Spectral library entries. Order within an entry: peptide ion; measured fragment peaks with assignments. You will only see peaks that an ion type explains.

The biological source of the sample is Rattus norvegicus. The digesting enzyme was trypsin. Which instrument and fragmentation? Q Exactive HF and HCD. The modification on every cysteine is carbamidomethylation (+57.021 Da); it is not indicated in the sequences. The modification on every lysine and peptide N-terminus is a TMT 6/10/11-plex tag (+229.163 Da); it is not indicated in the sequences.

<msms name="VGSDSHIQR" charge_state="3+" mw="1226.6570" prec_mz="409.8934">
<mzs>110.072 112.087 158.093 175.119 230.170 277.164 303.178 320.681 329.241 416.264 553.316 588.319 675.355</mzs>
<intensities>100 19 23 87 54 20 13 14 9 36 8 43 15</intensities>
<ann>"imm. H" "imm. R-NH3" "y1-NH3" "y1" "tag ion" "y4++" "y2" "y5++" "b1" "y3" "y4" "b4" "b5"</ann>
</msms>
Confidence: 99%

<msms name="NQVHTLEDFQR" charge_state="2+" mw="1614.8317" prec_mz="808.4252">
<mzs>110.071 112.087 175.119 230.171 286.150 303.177 316.217 344.214 405.227 433.219 444.278 450.247 472.273 526.289 543.347 548.246 565.273 571.340 583.805 657.336 694.315 708.399 721.366 799.420 799.914 904.515 908.449 922.532 1045.507 1051.576 1144.572 1149.578 1166.603 1255.598 1272.635 1313.669 1441.717</mzs>
<intensities>4 5 45 34 7 5 4 26 4 5 10 100 44 5 15 4 22 46 19 5 7 25 7 28 74 4 25 7 43 17 17 5 45 4 11 4 13</intensities>
<ann>"imm. H" "imm. R-NH3" "y1" "tag ion" "y2-NH3" "y2" "a1" "b1" "b5++" "y3-NH3" "a2" "y3" "b2" "b7++" "a3" "y4-NH3" "y4" "b3" "b8++" "b9++" "y5" "b4" "b10++" "parent-H2O++" "parent-NH3++" "b6-H2O" "y7" "b6" "y8" "b7" "y9" "b8-NH3" "b8" "y10-NH3" "y10" "b9" "b10"</ann>
</msms>
Confidence: 99%

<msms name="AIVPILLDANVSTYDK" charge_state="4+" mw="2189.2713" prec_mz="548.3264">
<mzs>136.076 230.170 301.115 376.276 414.291 491.306 513.359 654.362 723.495 755.409 836.577 842.442</mzs>
<intensities>14 10 4 100 9 15 27 7 16 6 6 6</intensities>
<ann>"imm. Y" "tag ion" "internal-DAN" "y1" "b2" "y2" "b3" "y3" "b5" "y4" "b6" "y5"</ann>
</msms>
Confidence: 99%

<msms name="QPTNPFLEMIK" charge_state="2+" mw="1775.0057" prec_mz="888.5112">
<mzs>101.072 120.081 230.171 330.234 358.229 376.276 489.360 620.404 670.376 749.443 879.999 1106.645 1401.756 1418.792</mzs>
<intensities>24 41 54 24 100 63 14 14 22 10 17 24 8 39</intensities>
<ann>"imm. Q" "imm. F" "tag ion" "a1" "b1" "y1" "y2" "y3" "b4" "y4" "parent-NH3++" "y7" "y10-NH3" "y10"</ann>
</msms>
Confidence: 99%

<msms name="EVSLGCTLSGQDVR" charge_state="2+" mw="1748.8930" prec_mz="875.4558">
<mzs>158.093 175.119 230.171 257.162 274.188 331.219 359.213 372.191 389.217 430.293 458.283 545.315 574.291 630.403 640.388 658.402 661.335 715.419 774.413 857.456 858.430 866.446 976.500 1035.497 1089.586 1092.505 1176.618 1292.632 1361.695 1362.695 1391.701 1476.724 1575.776</mzs>
<intensities>2 21 18 3 100 6 29 2 2 5 17 14 3 3 3 9 4 6 2 3 5 9 5 2 7 12 4 12 2 2 9 25 3</intensities>
<ann>"y1-NH3" "y1" "tag ion" "y2-NH3" "y2" "a1" "b1" "y3-NH3" "y3" "a2" "b2" "b3" "y5" "a4" "b4-H2O" "b4" "y6" "b5" "y7" "y8-H2O" "y8-NH3" "parent-H2O++" "b7" "y9" "b8" "y10" "b9" "y12" "b11" "b11 iso1" "y13" "b12" "b13"</ann>
</msms>
Confidence: 99%